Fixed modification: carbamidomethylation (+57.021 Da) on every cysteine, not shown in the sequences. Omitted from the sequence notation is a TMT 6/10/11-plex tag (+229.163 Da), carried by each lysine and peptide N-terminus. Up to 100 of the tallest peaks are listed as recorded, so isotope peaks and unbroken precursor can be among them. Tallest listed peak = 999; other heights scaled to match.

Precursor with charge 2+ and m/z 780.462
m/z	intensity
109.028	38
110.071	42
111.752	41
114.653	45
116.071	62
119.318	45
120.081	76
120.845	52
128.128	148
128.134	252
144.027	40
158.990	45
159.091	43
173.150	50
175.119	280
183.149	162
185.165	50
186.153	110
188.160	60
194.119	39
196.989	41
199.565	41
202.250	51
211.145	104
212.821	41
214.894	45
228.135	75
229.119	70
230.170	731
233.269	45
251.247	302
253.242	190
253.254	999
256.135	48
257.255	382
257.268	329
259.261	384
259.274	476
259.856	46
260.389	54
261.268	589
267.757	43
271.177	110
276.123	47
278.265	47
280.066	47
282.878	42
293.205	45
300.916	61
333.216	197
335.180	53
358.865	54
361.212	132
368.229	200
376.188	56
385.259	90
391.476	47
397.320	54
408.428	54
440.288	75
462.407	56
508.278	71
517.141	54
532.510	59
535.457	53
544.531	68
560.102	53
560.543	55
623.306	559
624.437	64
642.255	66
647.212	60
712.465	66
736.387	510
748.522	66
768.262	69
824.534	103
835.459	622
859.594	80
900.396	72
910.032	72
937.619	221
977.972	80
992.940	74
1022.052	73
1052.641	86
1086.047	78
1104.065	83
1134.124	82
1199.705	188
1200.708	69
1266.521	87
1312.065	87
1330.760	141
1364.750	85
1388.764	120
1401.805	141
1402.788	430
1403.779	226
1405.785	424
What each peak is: 175.119 = y1 +R; 385.259 = y3 +PL; 824.534 = y7; 937.619 = y8 +L; 1052.641 = y9 +D; 1199.705 = y10 +F; 361.212 = b1 +M; 508.278 = b2 +F; 623.306 = b3 +D; 736.387 = b4 +L; 835.459 = b5 +V; 271.177 = y2-NH3; 368.229 = y3-NH3; 333.216 = a1; 376.188 = int(FDL); 440.288 = int(LVIN); 120.081 = imm. F; 230.170 = tag ion; 128.128 = reporter ion; 128.134 = reporter ion; 1200.708 = y10 13C
Top candidate: MFDLVINLPLR, 0.99
PTMs: only the fixed ones | Calculated mass: 1558.9108 Da | Backbone bonds with an ion: 7 of 10 | Protein match: Multifunctional protein CAD (MGAL_10B027327, A0A8B6FPV1) | Residues: 633-643 | Species: Mytilus galloprovincialis | Neutral mass: 1558.909 Da | Order not shown by the fragments: I6-L8, P9-L10

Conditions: Origin (species): Mytilus galloprovincialis. The sample: material: oocytes; multiplexed conditions: seawater control, DMSO 1.5 M, ethylene glycol 1.5 M, each cryoprotectant with flash freezing or monitored slow freezing; fraction: 8. The proteins had been digested by trypsin. Analysis was carried out on LTQ Orbitrap Elite.